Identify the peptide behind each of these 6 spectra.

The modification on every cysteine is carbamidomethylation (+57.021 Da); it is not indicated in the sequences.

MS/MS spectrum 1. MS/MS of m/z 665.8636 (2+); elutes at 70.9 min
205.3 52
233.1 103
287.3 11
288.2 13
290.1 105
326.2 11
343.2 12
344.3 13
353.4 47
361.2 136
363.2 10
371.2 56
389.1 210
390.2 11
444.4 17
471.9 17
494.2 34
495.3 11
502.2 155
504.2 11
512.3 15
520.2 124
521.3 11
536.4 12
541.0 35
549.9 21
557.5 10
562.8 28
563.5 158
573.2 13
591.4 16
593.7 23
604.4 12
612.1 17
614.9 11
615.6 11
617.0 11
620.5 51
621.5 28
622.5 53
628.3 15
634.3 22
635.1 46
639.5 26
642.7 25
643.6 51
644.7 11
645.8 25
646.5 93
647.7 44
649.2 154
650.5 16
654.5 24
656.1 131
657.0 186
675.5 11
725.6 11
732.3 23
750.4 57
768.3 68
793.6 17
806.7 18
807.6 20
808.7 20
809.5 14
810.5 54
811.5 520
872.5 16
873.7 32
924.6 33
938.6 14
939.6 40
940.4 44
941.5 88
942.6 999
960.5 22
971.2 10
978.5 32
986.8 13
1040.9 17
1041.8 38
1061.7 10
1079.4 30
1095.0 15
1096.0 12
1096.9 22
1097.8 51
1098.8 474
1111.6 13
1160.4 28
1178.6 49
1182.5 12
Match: TMGVMFTPLTVK(+6.02)
Estimated confidence: confident, 99%
Error: -0.4 ppm
Organism: Mus musculus
Residues whose order the peaks leave open: T1-M2, F6-T7, P8-L9
Peaks accounted for: 233.1 is b2; 290.1 is b3; 361.2 is a4; 371.2 is b4-H2O; 389.1 is b4; 390.2 is b4 13C; 502.2 is b5-H2O; 520.2 is b5; 521.3 is b5 13C; 549.9 is y10++; 563.5 is y5; 649.2 is b6-H2O; 657.0 is precursor-H2O++; 750.4 is b7-H2O; 768.3 is b7; 811.5 is y7; 924.6 is y8-H2O; 942.6 is y8; 960.5 is b9-H2O; 978.5 is b9; 1079.4 is b10; 1098.8 is y10; 1178.6 is b11

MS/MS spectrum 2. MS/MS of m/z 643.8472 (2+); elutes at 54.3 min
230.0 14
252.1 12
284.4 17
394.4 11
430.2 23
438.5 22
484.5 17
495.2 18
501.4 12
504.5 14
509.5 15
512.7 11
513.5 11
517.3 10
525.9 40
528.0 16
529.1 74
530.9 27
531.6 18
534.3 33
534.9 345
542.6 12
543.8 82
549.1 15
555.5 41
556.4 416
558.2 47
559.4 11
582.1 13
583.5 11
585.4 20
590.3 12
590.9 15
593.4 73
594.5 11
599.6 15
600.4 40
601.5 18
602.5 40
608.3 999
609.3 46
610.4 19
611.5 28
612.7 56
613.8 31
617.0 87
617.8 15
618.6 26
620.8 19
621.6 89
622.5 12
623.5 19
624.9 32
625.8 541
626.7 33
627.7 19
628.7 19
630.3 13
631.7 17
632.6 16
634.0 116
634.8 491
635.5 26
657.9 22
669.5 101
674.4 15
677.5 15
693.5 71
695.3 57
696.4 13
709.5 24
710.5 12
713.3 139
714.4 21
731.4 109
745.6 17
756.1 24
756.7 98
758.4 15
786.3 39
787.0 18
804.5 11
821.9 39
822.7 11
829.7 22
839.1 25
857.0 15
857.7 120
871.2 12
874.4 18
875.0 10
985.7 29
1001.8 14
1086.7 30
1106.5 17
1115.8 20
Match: VTTQTSLPMFR(+6.02)
Estimated confidence: confident, 99%
Error: +0.2 ppm
Organism: Mus musculus
Residues whose order the peaks leave open: V1-T2, P8-R11
Peaks accounted for: 430.2 is b4; 534.9 is y9-H2O++; 543.8 is y9++; 556.4 is y4; 600.4 is b6-H2O; 601.5 is b6-H2O 13C; 634.8 is precursor-H2O++; 669.5 is y5; 713.3 is b7-H2O; 731.4 is b7; 756.7 is y6; 857.7 is y7; 985.7 is y8; 1086.7 is y9

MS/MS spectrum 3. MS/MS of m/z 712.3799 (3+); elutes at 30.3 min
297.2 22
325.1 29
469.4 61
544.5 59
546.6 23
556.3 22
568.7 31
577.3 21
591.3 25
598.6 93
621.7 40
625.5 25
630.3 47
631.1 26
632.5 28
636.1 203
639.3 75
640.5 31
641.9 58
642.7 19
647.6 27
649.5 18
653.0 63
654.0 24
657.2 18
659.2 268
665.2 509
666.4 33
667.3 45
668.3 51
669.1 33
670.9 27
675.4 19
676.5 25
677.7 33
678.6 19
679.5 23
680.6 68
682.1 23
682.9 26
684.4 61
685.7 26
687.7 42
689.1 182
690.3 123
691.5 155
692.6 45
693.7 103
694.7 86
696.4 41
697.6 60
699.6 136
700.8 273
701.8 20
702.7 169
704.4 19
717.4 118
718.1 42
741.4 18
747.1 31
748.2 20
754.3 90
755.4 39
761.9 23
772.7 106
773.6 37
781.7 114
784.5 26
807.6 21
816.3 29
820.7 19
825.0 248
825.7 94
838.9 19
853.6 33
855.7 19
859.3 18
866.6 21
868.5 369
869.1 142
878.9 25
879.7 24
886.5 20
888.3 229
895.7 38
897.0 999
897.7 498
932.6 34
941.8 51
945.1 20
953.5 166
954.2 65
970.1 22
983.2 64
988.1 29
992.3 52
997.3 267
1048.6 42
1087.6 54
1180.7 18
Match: AASLGSSQPSR(+6.02)PHVGEAATATK(+6.02)
Estimated confidence: confident, 99%
Error: +0.4 ppm
Organism: Mus musculus
Residues whose order the peaks leave open: P9-S10, P12-H13, G15-K22
Peaks accounted for: 598.6 is y18+++ or b19-H2O+++; 625.5 is y12++; 636.1 is y19+++; 665.2 is y20+++; 689.1 is y21+++; 691.5 is b14++; 717.4 is y14++; 754.3 is y8; 755.4 is y8 13C; 781.7 is y15++; 825.0 is y16++; 853.6 is y9; 868.5 is y17++; 886.5 is b10; 897.0 is y18++; 953.5 is y19++; 997.3 is y20++; 1048.6 is b11; 1087.6 is y11

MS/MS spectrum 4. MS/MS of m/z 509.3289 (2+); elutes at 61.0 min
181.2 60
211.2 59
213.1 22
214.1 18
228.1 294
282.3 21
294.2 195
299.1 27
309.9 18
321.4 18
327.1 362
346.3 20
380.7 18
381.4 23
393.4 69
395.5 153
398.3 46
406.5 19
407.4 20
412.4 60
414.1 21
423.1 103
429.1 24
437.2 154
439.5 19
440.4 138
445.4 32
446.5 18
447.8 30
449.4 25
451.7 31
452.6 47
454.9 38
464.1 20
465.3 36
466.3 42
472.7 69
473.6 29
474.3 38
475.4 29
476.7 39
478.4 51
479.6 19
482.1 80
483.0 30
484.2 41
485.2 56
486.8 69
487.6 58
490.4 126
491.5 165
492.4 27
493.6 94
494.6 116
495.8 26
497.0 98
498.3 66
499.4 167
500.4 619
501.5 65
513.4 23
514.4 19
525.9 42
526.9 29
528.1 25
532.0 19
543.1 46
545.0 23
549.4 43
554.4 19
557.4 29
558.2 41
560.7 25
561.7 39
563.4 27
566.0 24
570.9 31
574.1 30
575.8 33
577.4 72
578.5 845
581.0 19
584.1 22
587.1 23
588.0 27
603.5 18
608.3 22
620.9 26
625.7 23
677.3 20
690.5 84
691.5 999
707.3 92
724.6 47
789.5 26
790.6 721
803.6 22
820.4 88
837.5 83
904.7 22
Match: LNVLANVIR(+6.02)
Estimated confidence: confident, 99%
Error: -0.5 ppm
Residues whose order the peaks leave open: A5-N6
Peaks accounted for: 181.2 is y1; 211.2 is b2-NH3; 228.1 is b2; 294.2 is y2; 327.1 is b3; 393.4 is y3; 440.4 is b4; 490.4 is y4-NH3; 500.4 is precursor-H2O++; 578.5 is y5; 691.5 is y6; 724.6 is b7; 790.6 is y7; 837.5 is b8; 904.7 is y8

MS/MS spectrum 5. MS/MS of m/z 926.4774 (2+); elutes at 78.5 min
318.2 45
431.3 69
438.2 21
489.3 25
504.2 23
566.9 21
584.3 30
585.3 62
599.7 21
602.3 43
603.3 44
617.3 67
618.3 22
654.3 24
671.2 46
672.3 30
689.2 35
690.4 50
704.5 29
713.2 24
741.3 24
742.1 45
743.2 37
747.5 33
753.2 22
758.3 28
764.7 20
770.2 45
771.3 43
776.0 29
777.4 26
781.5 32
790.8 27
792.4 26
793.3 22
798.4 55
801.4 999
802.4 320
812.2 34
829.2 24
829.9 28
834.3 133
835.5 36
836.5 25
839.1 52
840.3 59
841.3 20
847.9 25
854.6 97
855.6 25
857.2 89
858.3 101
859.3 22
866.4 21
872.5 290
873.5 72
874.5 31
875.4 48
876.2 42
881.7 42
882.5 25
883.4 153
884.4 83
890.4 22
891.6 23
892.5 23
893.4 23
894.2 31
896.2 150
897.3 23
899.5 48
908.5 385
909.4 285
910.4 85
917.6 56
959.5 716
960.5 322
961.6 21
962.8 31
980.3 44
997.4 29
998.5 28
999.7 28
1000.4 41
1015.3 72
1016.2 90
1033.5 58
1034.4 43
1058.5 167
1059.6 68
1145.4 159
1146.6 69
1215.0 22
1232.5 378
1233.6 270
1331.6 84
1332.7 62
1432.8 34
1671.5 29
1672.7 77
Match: ANSFTVSSVSAPSWLHR(+6.02)
Estimated confidence: confident, 99%
Error: +1.7 ppm
Organism: Mus musculus
Residues whose order the peaks leave open: A1-N2, S3-T5, P12-S13, H16-R17
Peaks accounted for: 318.2 is y2; 431.3 is y3; 504.2 is b5-NH3; 602.3 is b6-H2O; 617.3 is y4; 618.3 is y4 13C; 689.2 is b7-H2O; 777.4 is b8-NH3; 801.4 is y6; 802.4 is y6 13C; 834.3 is y15++; 854.6 is y7-H2O; 855.6 is y7-H2O 13C; 872.5 is y7; 873.5 is y7 13C; 875.4 is b9-H2O; 959.5 is y8; 960.5 is y8 13C; 980.3 is b10; 1033.5 is b11-H2O; 1058.5 is y9; 1059.6 is y9 13C; 1145.4 is y10; 1232.5 is y11; 1233.6 is y11 13C; 1331.6 is y12; 1332.7 is y12 13C

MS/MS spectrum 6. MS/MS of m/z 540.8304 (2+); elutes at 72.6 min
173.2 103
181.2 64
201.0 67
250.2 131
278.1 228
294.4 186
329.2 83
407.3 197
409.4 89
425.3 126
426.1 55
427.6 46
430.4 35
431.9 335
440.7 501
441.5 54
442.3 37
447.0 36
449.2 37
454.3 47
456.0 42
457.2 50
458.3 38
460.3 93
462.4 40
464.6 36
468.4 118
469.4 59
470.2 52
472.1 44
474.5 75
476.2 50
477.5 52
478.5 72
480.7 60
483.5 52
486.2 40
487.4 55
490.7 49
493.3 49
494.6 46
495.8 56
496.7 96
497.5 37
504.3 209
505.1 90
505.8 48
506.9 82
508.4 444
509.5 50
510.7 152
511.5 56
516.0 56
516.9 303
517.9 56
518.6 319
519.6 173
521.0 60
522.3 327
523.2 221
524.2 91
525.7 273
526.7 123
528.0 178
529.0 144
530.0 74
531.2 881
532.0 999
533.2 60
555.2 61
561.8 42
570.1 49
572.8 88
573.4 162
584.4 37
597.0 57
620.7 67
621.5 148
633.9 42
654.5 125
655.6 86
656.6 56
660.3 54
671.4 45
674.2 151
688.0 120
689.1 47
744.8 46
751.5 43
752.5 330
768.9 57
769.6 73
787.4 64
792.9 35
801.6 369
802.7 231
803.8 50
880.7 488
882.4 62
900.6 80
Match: SIQMLTLLR(+6.02)
Estimated confidence: confident, 99%
Error: -0.5 ppm
Organism: Mus musculus
Residues whose order the peaks leave open: S1-I2
Peaks accounted for: 173.2 is a2; 181.2 is y1; 294.4 is y2; 329.2 is b3; 407.3 is y3; 440.7 is y7++; 460.3 is b4; 508.4 is y4; 509.5 is y4 13C; 532.0 is precursor-H2O++; 573.4 is b5; 621.5 is y5; 752.5 is y6; 787.4 is b7; 880.7 is y7; 900.6 is b8

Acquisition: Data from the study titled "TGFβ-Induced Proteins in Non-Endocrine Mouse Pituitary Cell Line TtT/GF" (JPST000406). Sample organism: Mus musculus. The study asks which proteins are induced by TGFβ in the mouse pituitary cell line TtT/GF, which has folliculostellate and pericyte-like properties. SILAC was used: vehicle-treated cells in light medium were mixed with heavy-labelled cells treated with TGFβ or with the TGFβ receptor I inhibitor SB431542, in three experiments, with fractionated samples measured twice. Digestion enzyme: trypsin. Instrument for these spectra: LTQ Orbitrap. Expect fragment mass errors of up to 0.5 m/z.